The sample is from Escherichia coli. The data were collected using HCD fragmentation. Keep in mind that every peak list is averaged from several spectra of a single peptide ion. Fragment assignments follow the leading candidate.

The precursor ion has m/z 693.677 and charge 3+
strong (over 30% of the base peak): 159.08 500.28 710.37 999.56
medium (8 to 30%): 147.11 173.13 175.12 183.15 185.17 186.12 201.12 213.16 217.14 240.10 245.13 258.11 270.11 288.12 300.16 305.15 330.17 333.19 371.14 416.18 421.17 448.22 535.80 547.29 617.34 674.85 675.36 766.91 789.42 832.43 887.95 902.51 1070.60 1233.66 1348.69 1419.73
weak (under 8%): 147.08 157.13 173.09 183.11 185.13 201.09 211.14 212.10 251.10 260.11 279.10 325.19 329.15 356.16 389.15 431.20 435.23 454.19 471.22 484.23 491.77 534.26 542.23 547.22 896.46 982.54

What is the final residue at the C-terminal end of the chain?
R, that is, arginine.

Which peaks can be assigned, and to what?
175.12 (y1); 333.19 (y3); 448.22 (y4); 789.42 (y7); 902.51 (y8); 999.56 (y9); 500.28 (y9++); 1070.60 (y10); 535.80 (y10++); 1233.66 (y11); 617.34 (y11++); 1348.69 (y12); 674.85 (y12++); 1419.73 (y13); 710.37 (y13++); 766.91 (y14++); 832.43 (y15++); 896.46 (y16++); 159.08 (b2); 288.12 (b3); 416.18 (b4); 547.22 (b5); 982.54 (y9-NH3); 491.77 (y9-NH3++); 887.95 (y16-NH3++); 270.11 (b3-H2O); 157.13 (int LA-CO); 173.09 (int AE-CO); 183.15 (int PL-CO); 185.13 (int LA); 201.09 (int AE); 211.14 (int PL); 217.14 (int ML-CO); 240.10 (int EQ-H2O); 245.13 (int ML); 251.10 (int DY-CO); 258.11 (int EQ); 260.11 (int QM); 279.10 (int DY); 300.16 (int LAD); 325.19 (int PLN); 329.15 (int AEQ); 371.14 (int EQM-H2O); 389.15 (int EQM); 421.17 (int ADYA); 431.20 (int MLAD); 675.36 (y12++ isotope)

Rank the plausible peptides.
SAEQMLADYAPLNKVDSAR
Conf.: 99%

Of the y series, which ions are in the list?
y1, y3, y4, y7, y8, y9, y10, y11, y12, y13, y14, y15 and y16.